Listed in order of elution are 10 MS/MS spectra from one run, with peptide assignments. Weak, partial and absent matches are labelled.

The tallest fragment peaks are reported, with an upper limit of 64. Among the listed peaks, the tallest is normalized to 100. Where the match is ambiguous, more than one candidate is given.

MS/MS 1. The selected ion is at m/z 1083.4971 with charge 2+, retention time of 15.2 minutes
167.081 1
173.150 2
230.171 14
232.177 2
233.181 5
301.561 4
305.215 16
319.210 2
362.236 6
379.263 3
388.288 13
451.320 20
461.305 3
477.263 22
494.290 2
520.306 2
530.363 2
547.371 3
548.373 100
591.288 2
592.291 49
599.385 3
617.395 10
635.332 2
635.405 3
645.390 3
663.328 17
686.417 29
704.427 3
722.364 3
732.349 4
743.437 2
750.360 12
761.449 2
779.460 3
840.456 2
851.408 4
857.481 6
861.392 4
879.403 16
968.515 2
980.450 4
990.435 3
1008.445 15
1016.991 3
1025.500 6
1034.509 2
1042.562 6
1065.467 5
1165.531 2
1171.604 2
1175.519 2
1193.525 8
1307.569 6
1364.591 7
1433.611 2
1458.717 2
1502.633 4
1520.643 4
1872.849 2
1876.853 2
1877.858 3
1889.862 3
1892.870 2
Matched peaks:
  451.320 y1 +K(+304.21)
  548.373 y2 +P
  635.405 y3 +S
  362.236 b1 +(+304.21)-G
  477.263 b2 +D
  592.291 b3 +D
  663.328 b4 +A
  750.360 b5 +S
  879.403 b6 +E
  1008.445 b7 +E
  1065.467 b8 +G
  1193.525 b9 +Q
  1307.569 b10 +N
  1364.591 b11 +G
  530.363 y2-H2O
  617.395 y3-H2O
  704.427 y4-H3PO4
  761.449 y5-H3PO4
  732.349 b5-H2O
  861.392 b6-H2O
  990.435 b7-H2O
  1175.519 b9-H2O
  1433.611 b12-H3PO4
  1520.643 b13-H3PO4
  635.332 a4
  722.364 a5
  851.408 a6
  980.450 a7
  1165.531 a9
  1034.509 parent-H3PO4(2+)
  305.215 intact tag
First choice: (+304.21)-GDDASEEGQNGS(+79.97)SPK(+304.21)
How sure: possible
Runners-up: (+304.21)-GDDASEEGQNGSS(+79.97)PK(+304.21) (possible)
The fragments leave the site open.
Precursor neutral mass: 2164.980 Da

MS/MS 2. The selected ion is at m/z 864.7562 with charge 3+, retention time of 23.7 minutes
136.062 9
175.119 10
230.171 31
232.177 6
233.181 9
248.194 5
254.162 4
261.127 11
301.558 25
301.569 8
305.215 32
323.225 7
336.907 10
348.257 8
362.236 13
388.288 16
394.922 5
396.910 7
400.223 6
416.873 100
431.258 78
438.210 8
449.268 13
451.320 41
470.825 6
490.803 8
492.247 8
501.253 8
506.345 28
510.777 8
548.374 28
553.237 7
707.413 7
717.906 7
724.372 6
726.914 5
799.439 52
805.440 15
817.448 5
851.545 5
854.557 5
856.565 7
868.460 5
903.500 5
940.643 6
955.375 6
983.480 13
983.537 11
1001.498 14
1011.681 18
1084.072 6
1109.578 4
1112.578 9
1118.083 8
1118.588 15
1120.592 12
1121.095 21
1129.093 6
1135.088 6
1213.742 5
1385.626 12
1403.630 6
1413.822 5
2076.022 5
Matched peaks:
  451.320 y1 +K(+304.21)
  940.643 y3 +GK(+304.21)
  470.825 y3(2+)
  1011.681 y4 +A
  506.345 y4(2+)
  1213.742 y6 +SD
  1413.822 y8 +AE
  707.413 y8(2+)
  362.236 b1 +(+304.21)-G
  983.537 y13-H3PO4(2+)
  431.258 b2-H3PO4
  799.439 b5-H3PO4
  400.223 b5-H3PO4(2+)
  305.215 intact tag
First choice: (+304.21)-GS(+79.97)PRDS(+79.97)DAESDAGK(+304.21)K(+304.21)
How sure: likely
Runners-up: (+304.21)-GS(+79.97)PRDSDAES(+79.97)DAGK(+304.21)K(+304.21) (unlikely)
The fragments leave the site open.
Precursor neutral mass: 2591.247 Da

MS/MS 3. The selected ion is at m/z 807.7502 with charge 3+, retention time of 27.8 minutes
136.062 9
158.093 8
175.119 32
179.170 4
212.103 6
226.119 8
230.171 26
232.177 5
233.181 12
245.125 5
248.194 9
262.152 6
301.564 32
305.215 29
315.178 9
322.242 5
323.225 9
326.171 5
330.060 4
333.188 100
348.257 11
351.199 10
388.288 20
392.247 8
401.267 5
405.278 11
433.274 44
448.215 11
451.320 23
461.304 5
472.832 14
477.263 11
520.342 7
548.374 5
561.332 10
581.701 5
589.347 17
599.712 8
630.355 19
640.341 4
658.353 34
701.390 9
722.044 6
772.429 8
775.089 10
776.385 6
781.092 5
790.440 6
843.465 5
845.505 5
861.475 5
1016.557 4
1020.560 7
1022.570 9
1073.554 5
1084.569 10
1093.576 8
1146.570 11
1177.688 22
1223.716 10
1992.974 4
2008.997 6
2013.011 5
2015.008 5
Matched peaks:
  175.119 y1 +R
  262.152 y2 +S
  333.188 y3 +A
  448.215 y4 +D
  658.353 y6 +PI
  1177.688 y8 +SK(+304.21)
  589.347 y8(2+)
  433.274 b1 +(+304.21)-Q
  561.332 b2 +Q
  158.093 y1-NH3
  245.125 y2-NH3
  315.178 y3-H2O
  640.341 y6-H2O
  630.355 b3-H3PO4
  701.390 b4-H3PO4
  772.429 b5-H3PO4
  843.465 b6-H3PO4
  1146.570 b9-H3PO4
  405.278 a1
  775.089 parent-H3PO4(3+)
  326.171 int PID
  520.342 int SK(+304.21)
  305.215 intact tag
First choice: (+304.21)-QQS(+79.97)AAASTDSK(+304.21)PIDASR
How sure: possible
Runners-up: (+304.21)-QQSAAAS(+79.97)TDSK(+304.21)PIDASR (unlikely); (+304.21)-QQSAAAST(+79.97)DSK(+304.21)PIDASR (unlikely)
The fragments leave the site open.
Precursor neutral mass: 2420.229 Da

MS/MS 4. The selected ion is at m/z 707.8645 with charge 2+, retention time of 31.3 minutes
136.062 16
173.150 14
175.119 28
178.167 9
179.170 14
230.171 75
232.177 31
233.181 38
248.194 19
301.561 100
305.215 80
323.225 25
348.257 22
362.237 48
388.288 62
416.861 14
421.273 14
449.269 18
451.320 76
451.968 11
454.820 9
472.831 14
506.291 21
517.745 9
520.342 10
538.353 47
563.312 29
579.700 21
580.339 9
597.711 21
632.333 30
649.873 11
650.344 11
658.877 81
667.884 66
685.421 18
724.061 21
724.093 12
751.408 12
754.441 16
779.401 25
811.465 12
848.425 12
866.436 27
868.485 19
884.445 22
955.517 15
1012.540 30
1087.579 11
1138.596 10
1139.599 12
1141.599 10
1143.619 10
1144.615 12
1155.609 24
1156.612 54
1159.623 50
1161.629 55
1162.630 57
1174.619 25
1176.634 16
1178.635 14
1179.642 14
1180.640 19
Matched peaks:
  451.320 y1 +K(+304.21)
  538.353 y2 +S
  685.421 y3 +F
  362.237 b1 +(+304.21)-G
  449.269 b2 +S
  506.291 b3 +G
  563.312 b4 +G
  520.342 y2-H2O
  754.441 y4-H3PO4
  811.465 y5-H3PO4
  868.485 y6-H3PO4
  955.517 y7-H3PO4
  632.333 b5-H3PO4
  779.401 b6-H3PO4
  866.436 b7-H3PO4
  421.273 a2
  658.877 parent-H3PO4(2+)
  305.215 intact tag
First choice: (+304.21)-GSGGS(+79.97)FSK(+304.21)
How sure: probable
Calculated mass: 1413.7150 Da
Share of listed intensity explained: 34%
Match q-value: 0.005
Precursor neutral mass: 1413.714 Da

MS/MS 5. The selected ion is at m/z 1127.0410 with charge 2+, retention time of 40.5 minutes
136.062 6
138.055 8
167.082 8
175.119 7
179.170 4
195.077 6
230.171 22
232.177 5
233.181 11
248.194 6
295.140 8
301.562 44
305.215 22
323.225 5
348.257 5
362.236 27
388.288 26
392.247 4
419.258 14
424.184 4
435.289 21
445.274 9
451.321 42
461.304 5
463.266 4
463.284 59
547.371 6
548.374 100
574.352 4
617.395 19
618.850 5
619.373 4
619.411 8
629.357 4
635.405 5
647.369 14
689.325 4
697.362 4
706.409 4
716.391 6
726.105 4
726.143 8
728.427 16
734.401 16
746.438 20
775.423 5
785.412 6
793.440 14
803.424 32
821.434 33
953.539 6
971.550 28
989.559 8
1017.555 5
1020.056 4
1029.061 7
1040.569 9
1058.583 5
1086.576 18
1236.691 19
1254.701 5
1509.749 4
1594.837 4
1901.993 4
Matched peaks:
  451.321 y1 +K(+304.21)
  548.374 y2 +P
  362.236 b1 +(+304.21)-G
  463.284 b2 +T
  647.369 b4 +PS
  734.401 b5 +S
  821.434 b6 +S
  1017.555 b8 +PV
  617.395 y3-H3PO4
  697.362 y3-H2O
  746.438 y4-H3PO4
  971.550 y6-H3PO4
  445.274 b2-H2O
  629.357 b4-H2O
  716.391 b5-H2O
  803.424 b6-H2O
  1086.576 b9-H3PO4
  435.289 a2
  619.373 a4
  706.409 a5
  793.440 a6
  989.559 a8
  305.215 intact tag
First choice: (+304.21)-GTPSSSPVS(+79.97)PQES(+79.97)PK(+304.21)
How sure: likely
Runners-up: (+304.21)-GTPSSS(+79.97)PVSPQES(+79.97)PK(+304.21) (unlikely)
The fragments leave the site open.
Precursor neutral mass: 2252.067 Da

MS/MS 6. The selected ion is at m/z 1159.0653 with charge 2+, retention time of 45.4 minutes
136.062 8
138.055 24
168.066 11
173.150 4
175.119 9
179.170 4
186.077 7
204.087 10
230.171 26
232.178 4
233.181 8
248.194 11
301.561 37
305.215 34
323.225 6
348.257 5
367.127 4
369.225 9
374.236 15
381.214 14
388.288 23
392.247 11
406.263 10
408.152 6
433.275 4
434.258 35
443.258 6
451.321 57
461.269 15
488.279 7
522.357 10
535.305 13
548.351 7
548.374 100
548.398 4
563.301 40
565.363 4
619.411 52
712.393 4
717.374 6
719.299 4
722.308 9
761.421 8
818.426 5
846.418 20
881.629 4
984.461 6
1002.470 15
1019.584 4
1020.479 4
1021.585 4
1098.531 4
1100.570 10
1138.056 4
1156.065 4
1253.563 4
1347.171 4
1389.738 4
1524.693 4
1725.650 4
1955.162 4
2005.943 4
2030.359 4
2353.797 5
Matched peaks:
  451.321 y1 +K(+304.21)
  548.374 y2 +P
  619.411 y3 +A
  434.258 b1 +(+304.21)-E
  563.301 b2 +E
  717.374 b4 +PG
  846.418 b5 +E
  1020.479 b7 +SS
  1002.470 b7-H2O
  406.263 a1
  535.305 a2
  818.426 a5
  305.215 intact tag
First choice: (+304.21)-EEPGESSPGDET(+79.97)VAPK(+304.21)
How sure: likely
Runners-up: (+304.21)-EEPGESS(+79.97)PGDETVAPK(+304.21) (unlikely); (+304.21)-EEPGES(+79.97)SPGDETVAPK(+304.21) (unlikely)
The fragments leave the site open.
Precursor neutral mass: 2316.116 Da

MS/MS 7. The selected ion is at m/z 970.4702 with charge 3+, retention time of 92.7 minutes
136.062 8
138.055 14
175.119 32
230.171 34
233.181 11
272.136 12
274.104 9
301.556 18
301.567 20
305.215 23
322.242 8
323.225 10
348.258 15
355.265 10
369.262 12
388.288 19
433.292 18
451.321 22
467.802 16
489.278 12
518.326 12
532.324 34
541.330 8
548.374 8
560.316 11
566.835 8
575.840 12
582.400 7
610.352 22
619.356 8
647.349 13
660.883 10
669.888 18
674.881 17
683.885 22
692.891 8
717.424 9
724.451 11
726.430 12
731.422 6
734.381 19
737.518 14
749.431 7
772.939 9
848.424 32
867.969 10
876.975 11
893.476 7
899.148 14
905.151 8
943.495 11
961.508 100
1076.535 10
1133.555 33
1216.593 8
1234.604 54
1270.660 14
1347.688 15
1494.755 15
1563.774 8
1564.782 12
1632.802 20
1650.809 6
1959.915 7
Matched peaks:
  175.119 y1 +R
  489.278 y4 +SLN
  560.316 y5 +A
  647.349 y6 +S
  734.381 y7 +S
  848.424 y8 +N
  961.508 y9 +I
  1076.535 y10 +D
  1133.555 y11 +G
  737.518 b1 +(+304.21)-K(+304.21)
  369.262 b1(2+)
  433.292 b2(2+) +Q
  272.136 y2-NH3
  943.495 y9-H2O
  1216.593 y12-H3PO4
  1563.774 y15-H3PO4
  1650.809 y16-H3PO4
  467.802 b3-H3PO4(2+)
  532.324 b4-H3PO4(2+)
  575.840 b5-H3PO4(2+)
  619.356 b6-H3PO4(2+)
  692.891 b7-H3PO4(2+)
  749.431 b8-H3PO4(2+)
  305.215 intact tag
  1564.782 y15-H3PO4 iso1
First choice: (+304.21)-K(+304.21)QS(+79.97)ESSFIT(+79.97)GDINSSASLNR
How sure: likely
Runners-up: (+304.21)-K(+304.21)QS(+79.97)ESS(+79.97)FITGDINSSASLNR (unlikely)
The fragments leave the site open.
Precursor neutral mass: 2908.389 Da

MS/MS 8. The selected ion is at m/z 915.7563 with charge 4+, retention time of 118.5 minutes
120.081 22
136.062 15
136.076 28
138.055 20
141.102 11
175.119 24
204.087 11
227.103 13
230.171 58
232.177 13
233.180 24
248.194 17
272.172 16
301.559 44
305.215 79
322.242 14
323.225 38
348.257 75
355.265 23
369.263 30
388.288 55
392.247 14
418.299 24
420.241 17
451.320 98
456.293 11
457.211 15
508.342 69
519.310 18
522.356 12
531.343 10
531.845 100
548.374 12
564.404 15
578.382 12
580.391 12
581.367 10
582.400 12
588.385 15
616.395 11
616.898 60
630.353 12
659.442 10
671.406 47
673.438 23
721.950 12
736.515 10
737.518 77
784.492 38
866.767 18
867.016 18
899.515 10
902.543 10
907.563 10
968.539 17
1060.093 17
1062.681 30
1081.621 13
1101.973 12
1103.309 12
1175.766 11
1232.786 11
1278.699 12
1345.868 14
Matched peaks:
  451.320 y1 +K(+304.21)
  508.342 y2 +G
  671.406 y3 +Y
  784.492 y4 +L
  899.515 y5 +D
  737.518 b1 +(+304.21)-K(+304.21)
  369.263 b1(2+)
  1062.681 b4 +PLD
  531.845 b4(2+)
  1175.766 b5 +I
  588.385 b5(2+)
  1232.786 b6 +G
  616.898 b6(2+)
  1345.868 b7 +L
  673.438 b7(2+)
  968.539 y6-H3PO4
  1081.621 y7-H3PO4
  136.076 imm Y
  305.215 intact tag
First choice: (+304.21)-K(+304.21)PLDIGLPSSK(+304.21)HS(+79.97)QLS(+79.97)DLYGK(+304.21)
How sure: possible
Runners-up: (+304.21)-K(+304.21)PLDIGLPSS(+79.97)K(+304.21)HSQLS(+79.97)DLYGK(+304.21) (unlikely); (+304.21)-K(+304.21)PLDIGLPS(+79.97)SK(+304.21)HSQLS(+79.97)DLYGK(+304.21) (unlikely)
The fragments leave the site open.
Precursor neutral mass: 3658.996 Da

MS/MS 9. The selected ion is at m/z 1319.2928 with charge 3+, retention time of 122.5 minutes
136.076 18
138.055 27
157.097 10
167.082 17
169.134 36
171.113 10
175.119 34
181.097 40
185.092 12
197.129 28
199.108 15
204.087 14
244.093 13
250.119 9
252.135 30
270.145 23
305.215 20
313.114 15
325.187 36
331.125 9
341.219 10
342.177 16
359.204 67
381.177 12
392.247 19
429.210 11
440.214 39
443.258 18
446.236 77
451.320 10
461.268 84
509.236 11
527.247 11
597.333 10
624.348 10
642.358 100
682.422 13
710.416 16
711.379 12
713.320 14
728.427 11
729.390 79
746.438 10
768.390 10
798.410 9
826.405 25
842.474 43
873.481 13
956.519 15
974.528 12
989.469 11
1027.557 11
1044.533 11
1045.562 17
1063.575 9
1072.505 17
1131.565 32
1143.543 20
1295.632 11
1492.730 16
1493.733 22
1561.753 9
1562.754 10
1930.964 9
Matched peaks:
  175.119 y1 +R
  359.204 y3 +PS
  446.236 y4 +S
  642.358 y6 +PV
  729.390 y7 +S
  842.474 y8 +I
  1044.533 y10 +SD
  1131.565 y11 +S
  1492.730 y14 +PTY
  392.247 b1 +(+304.21)-S
  713.320 b4 +S(+79.97)PG
  826.405 b5 +L
  989.469 b6 +Y
  342.177 y3-NH3
  429.210 y4-NH3
  624.348 y6-H2O
  711.379 y7-H2O
  1561.753 y15-H3PO4
  461.268 b2-H3PO4
  728.427 b5-H3PO4
  1072.505 b7-H2O
  1063.575 b8-H3PO4
  1143.543 b8-H2O
  798.410 a5
  157.097 int SP-CO
  167.082 int SP-H2O
  169.134 int PV-CO
  171.113 int GL
  181.097 int PT-H2O
  185.092 int SP
  197.129 int PV
  199.108 int PT
  244.093 int QD
  252.135 int TAP-H2O
  270.145 int TAP
  313.114 int QDS-H2O
  325.187 int PVQ
  331.125 int QDS
  440.214 int PVQD
  527.247 int PVQDS
  136.076 imm Y
  305.215 intact tag
  1493.733 y14 iso1
  1562.754 y15-H3PO4 iso1
First choice: (+304.21)-SS(+79.97)PGLYTAPVQDSLQPTAVS(+79.97)PTYSSDISPVSPSR
How sure: possible
Runners-up: (+304.21)-SS(+79.97)PGLYT(+79.97)APVQDSLQPTAVSPTYSSDISPVSPSR (unlikely); (+304.21)-SS(+79.97)PGLYTAPVQDS(+79.97)LQPTAVSPTYSSDISPVSPSR (unlikely)
The fragments leave the site open.
Precursor neutral mass: 3954.857 Da

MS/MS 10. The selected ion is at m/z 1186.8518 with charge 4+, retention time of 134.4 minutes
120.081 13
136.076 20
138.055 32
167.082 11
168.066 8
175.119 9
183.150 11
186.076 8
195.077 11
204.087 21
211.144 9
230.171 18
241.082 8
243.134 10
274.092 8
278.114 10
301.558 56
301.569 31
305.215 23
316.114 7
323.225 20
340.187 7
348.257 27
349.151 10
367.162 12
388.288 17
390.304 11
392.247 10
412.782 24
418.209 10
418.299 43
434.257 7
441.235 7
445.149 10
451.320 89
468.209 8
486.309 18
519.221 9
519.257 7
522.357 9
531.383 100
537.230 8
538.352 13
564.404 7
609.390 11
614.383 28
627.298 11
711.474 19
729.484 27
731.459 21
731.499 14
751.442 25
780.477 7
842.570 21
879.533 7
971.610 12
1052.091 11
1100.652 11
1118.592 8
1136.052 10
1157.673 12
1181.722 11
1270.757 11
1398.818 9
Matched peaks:
  451.320 y1 +K[+304.2071]
  614.383 y2 +Y
  751.442 y3 +H
  1136.052 y16(2+)
  418.299 b1 +[+304.2071]-I
  531.383 b2 +I
  729.484 b4 +PT
  842.570 b5 +L
  971.610 b6 +E
  1100.652 b7 +E
  1157.673 b8 +G
  1270.757 b9 +L
  1398.818 b10 +Q
  711.474 b4-H2O
  390.304 a1
  183.150 int IP-CO
  211.144 int IP
  243.134 int LE
  278.114 int NY
  316.114 int EEG
  340.187 int PLE
  441.235 int PTLE
  519.257 int LNYQ
  627.298 int PTLEEG
  136.076 imm Y
  305.215 intact tag
First choice: [+304.2071]-IIPTLEEGLQLPS[+79.9663]PTATSQLPLESDAVEC[+58.0055]LNYQHYK[+304.2071]
How sure: possible
Runners-up: [+304.2071]-IIPTLEEGLQLPSPTATS[+79.9663]QLPLESDAVEC[+58.0055]LNYQHYK[+304.2071] (unlikely); [+304.2071]-IIPTLEEGLQLPSPT[+79.9663]ATSQLPLESDAVEC[+58.0055]LNYQHYK[+304.2071] (unlikely); [+304.2071]-IIPTLEEGLQLPSPTAT[+79.9663]SQLPLESDAVEC[+58.0055]LNYQHYK[+304.2071] (unlikely)
The fragments leave the site open.
Precursor neutral mass: 4743.378 Da

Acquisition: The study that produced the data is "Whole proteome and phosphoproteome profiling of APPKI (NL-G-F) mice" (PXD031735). Organism of origin: Mus musculus. Brain proteome and phosphoproteome of APP knock-in (NL-G-F) mice were profiled with TMT labelling and compared with wild type controls to understand molecular changes in amyloid pathology. Sample conditions: material: brain. Digestion was done with trypsin. The instrument in this experiment was Q Exactive HF; ions were fragmented by HCD.